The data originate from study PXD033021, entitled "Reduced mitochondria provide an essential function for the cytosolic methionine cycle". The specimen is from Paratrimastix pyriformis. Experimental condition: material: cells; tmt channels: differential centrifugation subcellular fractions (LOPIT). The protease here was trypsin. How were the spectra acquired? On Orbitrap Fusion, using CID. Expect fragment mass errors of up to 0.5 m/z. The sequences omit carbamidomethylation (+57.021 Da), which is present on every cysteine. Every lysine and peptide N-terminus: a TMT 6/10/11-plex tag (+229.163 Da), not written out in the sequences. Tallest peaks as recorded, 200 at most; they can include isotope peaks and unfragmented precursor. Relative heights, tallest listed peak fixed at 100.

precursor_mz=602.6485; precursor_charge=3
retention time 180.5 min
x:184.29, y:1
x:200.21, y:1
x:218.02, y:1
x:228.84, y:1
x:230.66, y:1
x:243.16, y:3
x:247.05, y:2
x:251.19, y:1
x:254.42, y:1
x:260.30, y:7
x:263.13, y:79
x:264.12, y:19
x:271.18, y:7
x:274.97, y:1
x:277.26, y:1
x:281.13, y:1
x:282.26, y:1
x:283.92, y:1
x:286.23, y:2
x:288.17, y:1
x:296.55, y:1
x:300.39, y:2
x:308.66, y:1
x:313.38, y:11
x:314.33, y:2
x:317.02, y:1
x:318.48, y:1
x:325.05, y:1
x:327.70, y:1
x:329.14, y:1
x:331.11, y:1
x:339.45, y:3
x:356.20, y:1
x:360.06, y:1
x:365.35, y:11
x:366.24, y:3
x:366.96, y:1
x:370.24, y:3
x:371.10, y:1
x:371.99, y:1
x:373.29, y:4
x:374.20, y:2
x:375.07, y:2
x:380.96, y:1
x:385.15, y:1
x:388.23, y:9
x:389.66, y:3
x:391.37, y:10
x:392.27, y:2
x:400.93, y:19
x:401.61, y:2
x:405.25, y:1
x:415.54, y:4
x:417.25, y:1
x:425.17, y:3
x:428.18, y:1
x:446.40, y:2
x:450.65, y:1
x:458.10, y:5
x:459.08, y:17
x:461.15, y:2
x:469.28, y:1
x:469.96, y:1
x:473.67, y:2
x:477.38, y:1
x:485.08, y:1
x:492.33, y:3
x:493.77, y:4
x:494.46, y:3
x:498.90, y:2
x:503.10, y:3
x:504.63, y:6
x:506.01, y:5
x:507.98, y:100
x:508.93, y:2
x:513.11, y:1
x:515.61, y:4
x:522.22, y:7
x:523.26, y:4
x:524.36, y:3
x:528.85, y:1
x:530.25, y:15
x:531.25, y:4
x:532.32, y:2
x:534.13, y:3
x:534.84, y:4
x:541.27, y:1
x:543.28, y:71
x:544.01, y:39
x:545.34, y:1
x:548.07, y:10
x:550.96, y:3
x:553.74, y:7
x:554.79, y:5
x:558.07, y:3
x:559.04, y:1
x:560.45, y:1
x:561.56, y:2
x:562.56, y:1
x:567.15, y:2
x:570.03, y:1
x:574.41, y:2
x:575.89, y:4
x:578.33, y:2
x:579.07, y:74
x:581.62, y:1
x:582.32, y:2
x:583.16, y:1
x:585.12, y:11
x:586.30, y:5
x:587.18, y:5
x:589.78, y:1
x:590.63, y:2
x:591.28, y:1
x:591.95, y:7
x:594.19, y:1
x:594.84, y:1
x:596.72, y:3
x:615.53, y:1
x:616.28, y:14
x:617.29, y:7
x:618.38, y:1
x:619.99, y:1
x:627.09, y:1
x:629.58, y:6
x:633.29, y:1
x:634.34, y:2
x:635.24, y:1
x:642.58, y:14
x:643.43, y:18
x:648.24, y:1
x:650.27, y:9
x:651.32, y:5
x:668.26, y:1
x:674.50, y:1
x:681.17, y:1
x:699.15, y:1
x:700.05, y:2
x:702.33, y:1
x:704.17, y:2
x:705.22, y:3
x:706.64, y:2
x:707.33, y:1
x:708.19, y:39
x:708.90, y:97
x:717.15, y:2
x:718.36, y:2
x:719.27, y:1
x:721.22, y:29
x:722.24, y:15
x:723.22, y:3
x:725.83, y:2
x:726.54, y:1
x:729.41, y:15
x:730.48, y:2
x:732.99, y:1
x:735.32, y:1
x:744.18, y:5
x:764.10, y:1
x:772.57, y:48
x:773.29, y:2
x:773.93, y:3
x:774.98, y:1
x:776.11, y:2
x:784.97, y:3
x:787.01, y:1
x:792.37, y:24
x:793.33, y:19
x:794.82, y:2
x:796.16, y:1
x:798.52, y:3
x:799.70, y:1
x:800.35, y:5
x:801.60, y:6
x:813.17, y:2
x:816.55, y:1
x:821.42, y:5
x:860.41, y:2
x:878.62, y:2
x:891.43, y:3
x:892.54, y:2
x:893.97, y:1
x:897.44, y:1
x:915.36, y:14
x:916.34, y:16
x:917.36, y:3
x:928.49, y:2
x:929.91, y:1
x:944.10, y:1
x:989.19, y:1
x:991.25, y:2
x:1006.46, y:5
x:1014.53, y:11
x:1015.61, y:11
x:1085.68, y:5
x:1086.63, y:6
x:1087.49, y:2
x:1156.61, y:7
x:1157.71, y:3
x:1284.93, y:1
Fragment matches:
263.13: y2 +PF
522.22: y4 +MQ
650.27: y5 +Q
721.22: y6 +A
792.37: y7 +A
891.43: y8 +V
1006.46: y9 +D
388.23: b2 +SA
616.28: b4 +DL
729.41: b5 +L
365.35: b5²⁺
800.35: b6 +A
400.93: b6²⁺
915.36: b7 +D
1014.53: b8 +V
507.98: b8²⁺
1085.68: b9 +A
543.28: b9²⁺
1156.61: b10 +A
579.07: b10²⁺
708.19: b12²⁺ +QM
772.57: b13²⁺ +Q
370.24: b2-H2O
371.10: b2-H2O iso1
617.29: b4 iso1
722.24: y6 iso1
730.48: b5 iso1
1157.71: b10 iso1
Best match: SADLLADVAAQMQPF
Certainty: near certain
Chemical formula: C77[13C]4H129N18[15N]O25S; Monoisotopic mass: 1804.9232 Da; Precursor error: +0.2 ppm; Bond coverage: 11 of 14; Source protein: Uncharacterized protein (PAPYR_10654, A0ABQ8U5H4); Location: 973-987; Taxon: Paratrimastix pyriformis; Neutral mass: 1804.924 Da; Termini: one end was not made by the enzyme; Order not fixed by the main ion series: S1-A2, D3-L4, P14-F15